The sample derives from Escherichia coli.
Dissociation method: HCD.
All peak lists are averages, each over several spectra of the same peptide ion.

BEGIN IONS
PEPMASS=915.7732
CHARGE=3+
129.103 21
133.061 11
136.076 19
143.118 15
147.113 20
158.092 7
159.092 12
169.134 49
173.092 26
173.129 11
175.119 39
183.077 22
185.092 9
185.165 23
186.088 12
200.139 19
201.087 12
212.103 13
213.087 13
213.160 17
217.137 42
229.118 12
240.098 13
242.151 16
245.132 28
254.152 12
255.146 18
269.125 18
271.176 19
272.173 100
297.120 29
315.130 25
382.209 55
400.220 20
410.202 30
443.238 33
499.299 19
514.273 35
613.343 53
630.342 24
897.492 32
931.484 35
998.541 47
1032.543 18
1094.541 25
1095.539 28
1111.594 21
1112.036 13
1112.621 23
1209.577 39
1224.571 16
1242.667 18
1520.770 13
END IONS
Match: E[-18.0106]AGGIVSDFTGGHNYM[+15.9949]LTGNIVAGNPR
Confidence: 90%
Modified residues: cyclisation to pyroglutamate on E1 and oxidation on M16
Calculated mass: 2744.2977 Da
Bond coverage: 11 of 26
Protein: Nus factor SuhB (suhB, P0ADG4)
Residues: 222-248
Protein's organism: Escherichia coli
Residues the ladder does not order: E1-A2, V6-L17, G19-I21, G24-N25
Ions assigned: 175.119 y1, 272.173 y2, 443.238 y4, 514.273 y5, 613.343 y6, 897.492 y9, 998.541 y10, 183.077 b2, 240.098 b3, 297.120 b4, 410.202 b5, 158.092 y1-NH3, 255.146 y2-NH3, 212.103 a3, 269.125 a4, 382.209 a5, 185.165 internal IV-CO, 186.088 internal AGG, 213.160 internal IV, 136.076 imm. Y